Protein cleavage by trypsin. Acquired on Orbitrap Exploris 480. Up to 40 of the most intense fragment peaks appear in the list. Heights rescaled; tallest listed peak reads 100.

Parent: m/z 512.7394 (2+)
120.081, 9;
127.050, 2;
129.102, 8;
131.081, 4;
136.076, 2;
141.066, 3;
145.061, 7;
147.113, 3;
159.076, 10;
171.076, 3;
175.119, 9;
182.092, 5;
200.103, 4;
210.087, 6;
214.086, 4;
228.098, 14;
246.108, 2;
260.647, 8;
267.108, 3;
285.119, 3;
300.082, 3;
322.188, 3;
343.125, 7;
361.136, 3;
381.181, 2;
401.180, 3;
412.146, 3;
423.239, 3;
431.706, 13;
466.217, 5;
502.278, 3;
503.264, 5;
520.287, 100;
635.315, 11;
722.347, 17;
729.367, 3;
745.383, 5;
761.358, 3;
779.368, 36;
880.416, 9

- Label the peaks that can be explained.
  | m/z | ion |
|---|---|
| 175.119 | y1+ |
| 322.188 | y2+ |
| 423.239 | y3+ |
| 520.287 | y4+ |
| 635.315 | y5+ |
| 722.347 | y6+ |
| 779.368 | y7+ |
| 880.416 | y8+ |
| 145.061 | b2+ |
| 246.108 | b3+ |
| 502.278 | y4-H2O+ |
| 503.264 | y4-NH3+ |
| 761.358 | y7-H2O+ |
| 381.181 | y7-H2O++ |
| 431.706 | y8-H2O++ |
| 127.050 | b2-H2O+ |
| 228.098 | b3-H2O+ |
| 285.119 | b4-H2O+ |
| 131.081 | internal-TG-CO |
| 141.066 | internal-TG-H2O |
| 159.076 | internal-TG |
| 361.136 | internal-TGSD |
| 120.081 | immonium F |

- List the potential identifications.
  1. GSTGSDPTFR, firm

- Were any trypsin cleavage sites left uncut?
  No missed cleavages.